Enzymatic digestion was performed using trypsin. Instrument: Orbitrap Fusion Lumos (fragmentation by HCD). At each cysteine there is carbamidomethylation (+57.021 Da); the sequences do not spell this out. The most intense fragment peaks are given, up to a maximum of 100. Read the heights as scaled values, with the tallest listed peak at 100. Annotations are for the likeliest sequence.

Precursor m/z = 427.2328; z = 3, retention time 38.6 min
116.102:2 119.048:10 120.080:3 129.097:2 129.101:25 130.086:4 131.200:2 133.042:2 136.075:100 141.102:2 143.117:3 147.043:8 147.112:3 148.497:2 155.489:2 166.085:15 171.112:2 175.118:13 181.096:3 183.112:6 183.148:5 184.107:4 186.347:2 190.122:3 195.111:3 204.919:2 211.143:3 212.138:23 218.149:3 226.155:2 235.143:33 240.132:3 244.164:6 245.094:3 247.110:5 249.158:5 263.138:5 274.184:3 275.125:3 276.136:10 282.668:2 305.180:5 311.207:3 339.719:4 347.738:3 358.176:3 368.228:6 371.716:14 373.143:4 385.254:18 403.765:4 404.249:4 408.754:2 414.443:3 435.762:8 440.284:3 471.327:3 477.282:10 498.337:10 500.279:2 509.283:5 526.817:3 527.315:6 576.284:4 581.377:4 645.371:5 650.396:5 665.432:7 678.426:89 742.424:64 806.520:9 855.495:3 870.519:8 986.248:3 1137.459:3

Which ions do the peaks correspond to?
mz,ion
175.118,y1
385.254,y3
498.337,y4
645.371,y5
742.424,y6
371.716,y6(2+)
870.519,y7
435.762,y7(2+)
509.283,y8(2+)
263.138,b2
368.228,y3-NH3
581.377,y5-CH4SO
678.426,y6-CH4SO
339.719,y6-CH4SO(2+)
806.520,y7-CH4SO
403.765,y7-CH4SO(2+)
477.282,y8-CH4SO(2+)
235.143,a2
183.148,int LP-CO
211.143,int LP
226.155,int KP
245.094,int PM[+15.9949]
247.110,int VM[+15.9949]
276.136,int M[+15.9949]K
358.176,int PM[+15.9949]L
136.075,imm Y

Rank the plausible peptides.
* YVM[+15.9949]KPM[+15.9949]LPIR - very high

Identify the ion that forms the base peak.
m/z 136.075 corresponds to imm Y, i.e. the immonium ion of tyrosine.